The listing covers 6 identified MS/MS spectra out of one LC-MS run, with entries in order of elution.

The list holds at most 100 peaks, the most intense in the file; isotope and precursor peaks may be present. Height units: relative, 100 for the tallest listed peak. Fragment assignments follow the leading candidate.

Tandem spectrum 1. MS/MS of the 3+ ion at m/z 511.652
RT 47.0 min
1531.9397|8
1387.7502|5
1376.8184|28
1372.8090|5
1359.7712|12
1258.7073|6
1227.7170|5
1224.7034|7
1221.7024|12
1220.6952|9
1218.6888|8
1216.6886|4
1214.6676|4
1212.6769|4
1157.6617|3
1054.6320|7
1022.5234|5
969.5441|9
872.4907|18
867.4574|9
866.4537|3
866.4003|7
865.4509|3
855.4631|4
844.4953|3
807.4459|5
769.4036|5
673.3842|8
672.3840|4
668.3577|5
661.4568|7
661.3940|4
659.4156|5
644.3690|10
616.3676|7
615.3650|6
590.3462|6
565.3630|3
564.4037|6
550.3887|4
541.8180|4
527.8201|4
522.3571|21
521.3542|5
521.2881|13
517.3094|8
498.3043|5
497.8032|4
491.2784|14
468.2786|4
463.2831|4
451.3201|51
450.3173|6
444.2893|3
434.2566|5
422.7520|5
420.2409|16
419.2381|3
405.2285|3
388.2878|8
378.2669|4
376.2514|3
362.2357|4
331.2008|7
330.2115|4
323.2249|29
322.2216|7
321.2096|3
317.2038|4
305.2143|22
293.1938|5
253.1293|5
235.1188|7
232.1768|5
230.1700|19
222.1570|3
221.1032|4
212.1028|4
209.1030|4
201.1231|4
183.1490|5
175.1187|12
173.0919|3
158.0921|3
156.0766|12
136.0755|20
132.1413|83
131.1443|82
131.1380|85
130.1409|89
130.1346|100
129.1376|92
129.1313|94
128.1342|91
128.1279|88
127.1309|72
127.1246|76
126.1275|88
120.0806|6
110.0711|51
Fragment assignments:
mz,ion
451.32,y1 +K(tmtpro)
564.40,y2 +L
661.46,y3 +P
661.39,b3 +(tmtpro)-RAE
331.20,b3(2+)
872.49,b5 +PN
969.54,b6 +P
541.82,b7(2+) +L
527.82,y7-H2O(2+)
644.37,b3-NH3
855.46,b5-NH3
844.50,a5
305.21,intact tag
126.13,tag reporter
127.12,tag reporter
127.13,tag reporter
128.13,tag reporter
128.13,tag reporter
129.13,tag reporter
129.14,tag reporter
130.13,tag reporter
130.14,tag reporter
131.14,tag reporter
131.14,tag reporter
132.14,tag reporter
Suggested sequence: (tmtpro)-RAEPNPLK(tmtpro)
Probability: 0.85
Modified residues: a TMTpro tag on the N-terminus and a TMTpro tag on K8; Chemical formula: C56[13C]14H119N15[15N]4O18

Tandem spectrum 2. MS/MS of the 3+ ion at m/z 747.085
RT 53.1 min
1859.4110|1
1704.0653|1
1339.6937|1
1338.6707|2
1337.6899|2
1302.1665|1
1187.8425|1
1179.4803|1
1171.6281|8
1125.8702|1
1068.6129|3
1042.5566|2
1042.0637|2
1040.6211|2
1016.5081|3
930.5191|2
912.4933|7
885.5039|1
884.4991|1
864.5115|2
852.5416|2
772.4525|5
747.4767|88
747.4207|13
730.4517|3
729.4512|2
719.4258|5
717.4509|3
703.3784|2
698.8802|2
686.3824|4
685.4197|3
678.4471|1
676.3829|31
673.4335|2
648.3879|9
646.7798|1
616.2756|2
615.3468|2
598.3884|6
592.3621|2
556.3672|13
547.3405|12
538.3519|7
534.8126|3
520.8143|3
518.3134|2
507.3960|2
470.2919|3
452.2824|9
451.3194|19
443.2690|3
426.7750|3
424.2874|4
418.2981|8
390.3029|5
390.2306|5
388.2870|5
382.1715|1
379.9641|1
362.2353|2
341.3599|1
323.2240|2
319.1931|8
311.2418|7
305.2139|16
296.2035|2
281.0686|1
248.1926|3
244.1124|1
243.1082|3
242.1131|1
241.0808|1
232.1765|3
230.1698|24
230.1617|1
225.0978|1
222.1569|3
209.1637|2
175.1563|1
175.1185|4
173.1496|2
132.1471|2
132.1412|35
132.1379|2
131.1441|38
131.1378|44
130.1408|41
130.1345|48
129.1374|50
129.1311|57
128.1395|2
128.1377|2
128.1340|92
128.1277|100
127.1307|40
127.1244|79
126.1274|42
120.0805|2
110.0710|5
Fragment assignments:
mz,ion
451.32,y1 +K(tmtpro)
538.35,y2 +S
685.42,y3 +F
772.45,y4 +S
930.52,y6 +SA
1171.63,y9 +PGS
852.54,b2 +(tmtpro)-K(tmtpro)D
426.78,b2(2+)
470.29,b3(2+) +S
1068.61,b4 +E
534.81,b4(2+)
698.88,b8(2+)
1040.62,a4
120.08,immonium F
305.21,intact tag
126.13,tag reporter
127.12,tag reporter
127.13,tag reporter
128.13,tag reporter
128.13,tag reporter
128.14,tag reporter
128.14,tag reporter
129.13,tag reporter
129.14,tag reporter
130.13,tag reporter
130.14,tag reporter
131.14,tag reporter
131.14,tag reporter
132.14,tag reporter
132.14,tag reporter
132.15,tag reporter
Suggested sequence: (tmtpro)-K(tmtpro)DSEPGSSASFSK(tmtpro)
Probability: 0.99
Modified residues: a TMTpro tag on the N-terminus, a TMTpro tag on K1 and a TMTpro tag on K13; Chemical formula: C79[13C]21H162N18[15N]6O32

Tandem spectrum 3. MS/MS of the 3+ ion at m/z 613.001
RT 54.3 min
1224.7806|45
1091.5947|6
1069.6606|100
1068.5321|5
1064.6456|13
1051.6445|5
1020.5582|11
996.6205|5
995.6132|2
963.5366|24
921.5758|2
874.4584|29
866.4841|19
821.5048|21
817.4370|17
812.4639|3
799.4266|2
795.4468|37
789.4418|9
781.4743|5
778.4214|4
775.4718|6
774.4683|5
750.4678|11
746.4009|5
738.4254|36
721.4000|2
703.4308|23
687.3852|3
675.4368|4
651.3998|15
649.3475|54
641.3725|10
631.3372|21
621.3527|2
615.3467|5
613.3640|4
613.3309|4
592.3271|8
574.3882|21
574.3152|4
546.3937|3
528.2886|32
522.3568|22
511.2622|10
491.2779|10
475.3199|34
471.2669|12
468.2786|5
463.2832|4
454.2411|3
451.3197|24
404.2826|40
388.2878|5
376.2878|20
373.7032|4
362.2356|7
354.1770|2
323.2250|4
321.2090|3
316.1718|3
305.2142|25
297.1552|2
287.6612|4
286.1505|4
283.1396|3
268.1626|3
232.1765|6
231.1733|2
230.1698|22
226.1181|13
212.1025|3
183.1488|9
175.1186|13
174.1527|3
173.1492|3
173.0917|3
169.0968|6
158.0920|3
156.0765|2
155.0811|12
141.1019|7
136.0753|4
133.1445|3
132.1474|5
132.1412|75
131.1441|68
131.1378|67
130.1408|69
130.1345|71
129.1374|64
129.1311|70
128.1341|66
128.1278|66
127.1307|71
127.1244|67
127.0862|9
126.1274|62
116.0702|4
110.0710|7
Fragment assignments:
mz,ion
175.12,y1 +R
471.27,y5
528.29,y6 +G
641.37,y7 +I
738.43,y8 +P
795.45,y9 +G
866.48,y10 +A
963.54,y11 +P
1020.56,y12 +G
1091.59,y13 +A
362.24,b1 +(tmtpro)-G
491.28,b2 +E
592.33,b3 +T
649.35,b4 +G
746.40,b5 +P
817.44,b6 +A
874.46,b7 +G
158.09,y1-NH3
286.15,y3-NH3
454.24,y5-NH3
511.26,y6-NH3
721.40,y8-NH3
778.42,y9-NH3
574.32,b3-H2O
631.34,b4-H2O
799.43,b6-H2O
463.28,a2
621.35,a4
789.44,a6
226.12,internal-GPA
283.14,internal-GPAG
297.16,internal-AGPA
305.21,intact tag
126.13,tag reporter
127.12,tag reporter
127.13,tag reporter
128.13,tag reporter
128.13,tag reporter
129.13,tag reporter
129.14,tag reporter
130.13,tag reporter
130.14,tag reporter
131.14,tag reporter
131.14,tag reporter
132.14,tag reporter
132.15,tag reporter
133.14,tag reporter
Suggested sequence: (tmtpro)-GETGPAGPAGPIGPAGAR
Probability: 0.99
Modified residues: a TMTpro tag on the N-terminus; Chemical formula: C73[13C]7H130N22[15N]2O25

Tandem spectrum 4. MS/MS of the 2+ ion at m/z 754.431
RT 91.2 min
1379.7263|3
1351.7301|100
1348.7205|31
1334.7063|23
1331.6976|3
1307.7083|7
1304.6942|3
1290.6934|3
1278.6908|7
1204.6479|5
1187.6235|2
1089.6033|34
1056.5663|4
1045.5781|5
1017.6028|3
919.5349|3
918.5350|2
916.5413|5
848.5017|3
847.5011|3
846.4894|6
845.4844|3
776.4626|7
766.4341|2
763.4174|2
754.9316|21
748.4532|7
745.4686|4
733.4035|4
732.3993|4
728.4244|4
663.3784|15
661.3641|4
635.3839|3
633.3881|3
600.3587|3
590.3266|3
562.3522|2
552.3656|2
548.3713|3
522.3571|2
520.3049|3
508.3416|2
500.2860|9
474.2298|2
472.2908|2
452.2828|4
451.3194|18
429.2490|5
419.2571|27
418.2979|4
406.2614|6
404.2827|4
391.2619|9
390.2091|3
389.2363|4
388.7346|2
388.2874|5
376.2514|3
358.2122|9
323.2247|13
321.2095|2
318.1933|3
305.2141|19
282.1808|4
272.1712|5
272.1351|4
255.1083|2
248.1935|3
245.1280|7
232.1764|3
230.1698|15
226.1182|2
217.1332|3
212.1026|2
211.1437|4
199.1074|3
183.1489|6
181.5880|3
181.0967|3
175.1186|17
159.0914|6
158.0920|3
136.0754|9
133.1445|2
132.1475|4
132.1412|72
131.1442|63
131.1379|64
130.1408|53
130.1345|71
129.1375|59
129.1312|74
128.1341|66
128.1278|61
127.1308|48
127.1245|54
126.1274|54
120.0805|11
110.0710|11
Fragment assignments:
mz,ion
175.12,y1 +R
390.21,y3 +TN
590.33,y5 +VT
661.36,y6 +A
732.40,y7 +A
845.48,y8 +L
1089.60,y10 +PF
419.26,b1 +(tmtpro)-N
663.38,b3 +PF
776.46,b4 +L
918.54,b6 +AA
1017.60,b7 +V
158.09,y1-NH3
272.14,y2-NH3
474.23,y4-NH3
391.26,a1
635.38,a3
358.21,internal-PFL
429.25,internal-PFLA
500.29,internal-PFLAA
120.08,immonium F
305.21,intact tag
126.13,tag reporter
127.12,tag reporter
127.13,tag reporter
128.13,tag reporter
128.13,tag reporter
129.13,tag reporter
129.14,tag reporter
130.13,tag reporter
130.14,tag reporter
131.14,tag reporter
131.14,tag reporter
132.14,tag reporter
132.15,tag reporter
133.14,tag reporter
Suggested sequence: (tmtpro)-NPFLAAVTTNR
Probability: 0.99
Modified residues: a TMTpro tag on the N-terminus; Chemical formula: C61[13C]7H111N17[15N]2O19

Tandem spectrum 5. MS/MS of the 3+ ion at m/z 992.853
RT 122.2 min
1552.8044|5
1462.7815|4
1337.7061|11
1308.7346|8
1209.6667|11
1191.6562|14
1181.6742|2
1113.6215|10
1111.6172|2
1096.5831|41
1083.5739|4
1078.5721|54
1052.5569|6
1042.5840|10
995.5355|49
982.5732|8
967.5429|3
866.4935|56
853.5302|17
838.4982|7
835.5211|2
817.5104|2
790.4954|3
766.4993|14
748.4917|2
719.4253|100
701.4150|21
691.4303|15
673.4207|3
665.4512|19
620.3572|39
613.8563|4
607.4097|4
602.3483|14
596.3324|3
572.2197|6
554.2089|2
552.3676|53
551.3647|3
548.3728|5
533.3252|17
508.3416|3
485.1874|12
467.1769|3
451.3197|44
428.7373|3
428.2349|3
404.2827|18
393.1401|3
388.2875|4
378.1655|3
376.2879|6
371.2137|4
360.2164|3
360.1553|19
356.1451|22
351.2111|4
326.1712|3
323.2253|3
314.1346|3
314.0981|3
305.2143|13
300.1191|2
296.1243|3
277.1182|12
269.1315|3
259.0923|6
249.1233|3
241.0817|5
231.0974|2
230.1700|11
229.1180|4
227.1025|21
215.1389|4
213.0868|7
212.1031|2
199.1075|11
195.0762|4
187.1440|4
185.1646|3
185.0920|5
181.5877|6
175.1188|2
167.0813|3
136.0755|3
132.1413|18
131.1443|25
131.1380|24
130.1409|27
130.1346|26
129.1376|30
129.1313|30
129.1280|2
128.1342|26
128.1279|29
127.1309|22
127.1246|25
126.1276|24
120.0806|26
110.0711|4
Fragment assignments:
mz,ion
451.32,y1 +K(tmtpro)
552.37,y2 +T
665.45,y3 +L
766.50,y4 +T
853.53,y5 +S
982.57,y6 +E
1111.62,y7 +E
1337.71,y9 +PE
404.28,b1 +(tmtpro)-V
533.33,b2 +E
620.36,b3 +S
719.43,b4 +V
866.49,b5 +F
995.54,b6 +E
1096.58,b7 +T
1209.67,b8 +L
1308.73,b9 +V
1552.80,b11 +ED
748.49,y4-H2O
835.52,y5-H2O
602.35,b3-H2O
701.42,b4-H2O
1078.57,b7-H2O
1191.66,b8-H2O
376.29,a1
691.43,a4
838.50,a5
967.54,a6
1181.67,a8
167.08,internal-SP-H2O
185.09,internal-SP
187.14,internal-TL-CO
199.11,internal-PE-CO
213.09,internal-ET-H2O
215.14,internal-TL
227.10,internal-PE
229.12,internal-VE
231.10,internal-ET
241.08,internal-EE-H2O
249.12,internal-FE-CO
259.09,internal-EE
277.12,internal-FE
296.12,internal-SPE-H2O
300.12,internal-DSP
314.13,internal-SPE
356.15,internal-PEE
360.16,internal-FET-H2O
378.17,internal-FET
485.19,internal-PEEE
572.22,internal-PEEES
120.08,immonium F
305.21,intact tag
126.13,tag reporter
127.12,tag reporter
127.13,tag reporter
128.13,tag reporter
128.13,tag reporter
129.13,tag reporter
129.13,tag reporter
129.14,tag reporter
130.13,tag reporter
130.14,tag reporter
131.14,tag reporter
131.14,tag reporter
132.14,tag reporter
Suggested sequence: (tmtpro)-VESVFETLVEDSPEEESTLTK(tmtpro)
Probability: 0.99
Modified residues: a TMTpro tag on the N-terminus and a TMTpro tag on K21; Chemical formula: C118[13C]14H212N24[15N]4O48

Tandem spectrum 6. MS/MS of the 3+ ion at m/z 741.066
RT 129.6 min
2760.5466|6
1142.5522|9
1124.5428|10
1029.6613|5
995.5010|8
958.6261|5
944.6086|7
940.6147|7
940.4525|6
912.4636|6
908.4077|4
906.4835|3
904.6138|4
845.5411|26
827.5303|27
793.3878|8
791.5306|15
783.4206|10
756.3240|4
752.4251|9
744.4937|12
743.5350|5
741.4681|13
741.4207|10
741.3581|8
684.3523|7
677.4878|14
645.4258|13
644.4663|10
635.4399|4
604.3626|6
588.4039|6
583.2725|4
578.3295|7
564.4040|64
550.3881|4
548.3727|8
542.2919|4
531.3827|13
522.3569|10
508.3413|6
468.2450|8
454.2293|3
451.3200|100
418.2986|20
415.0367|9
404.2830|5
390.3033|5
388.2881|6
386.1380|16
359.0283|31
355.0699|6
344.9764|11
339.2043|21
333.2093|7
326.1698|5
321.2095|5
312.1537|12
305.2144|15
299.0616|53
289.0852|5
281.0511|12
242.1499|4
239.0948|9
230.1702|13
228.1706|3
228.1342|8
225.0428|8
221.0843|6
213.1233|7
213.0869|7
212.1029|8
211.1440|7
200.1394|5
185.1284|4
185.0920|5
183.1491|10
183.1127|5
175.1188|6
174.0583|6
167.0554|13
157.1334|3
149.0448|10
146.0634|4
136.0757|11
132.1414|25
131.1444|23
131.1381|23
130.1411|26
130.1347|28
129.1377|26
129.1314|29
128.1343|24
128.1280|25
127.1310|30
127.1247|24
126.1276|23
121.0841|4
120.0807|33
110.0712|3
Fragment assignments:
mz,ion
451.32,y1 +K(tmtpro)
564.40,y2 +L
677.49,y3 +L
791.53,y4 +N
904.61,y5 +L
174.06,b1 +(ac)-M
289.09,b2 +D
386.14,b3 +P
756.32,b6 +LQE
958.63,y6-NH3
146.06,a1
326.17,internal-DPL
339.20,internal-PLQ
454.23,internal-DPLQ
468.25,internal-PLQE
120.08,immonium F
305.21,intact tag
126.13,tag reporter
127.12,tag reporter
127.13,tag reporter
128.13,tag reporter
128.13,tag reporter
129.13,tag reporter
129.14,tag reporter
130.13,tag reporter
130.14,tag reporter
131.14,tag reporter
131.14,tag reporter
132.14,tag reporter
121.08,immonium F+i
Suggested sequence: (ac)-MDPLQEANGTFALNLLK(tmtpro)
Probability: 0.99
Modified residues: acetylation on the N-terminus and a TMTpro tag on K17; Chemical formula: C93[13C]7H162N22[15N]2O30S

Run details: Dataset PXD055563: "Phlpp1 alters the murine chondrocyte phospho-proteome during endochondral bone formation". The sample was prepared from Mus musculus. Proteolysis: trypsin. Data were collected on Orbitrap Fusion Lumos.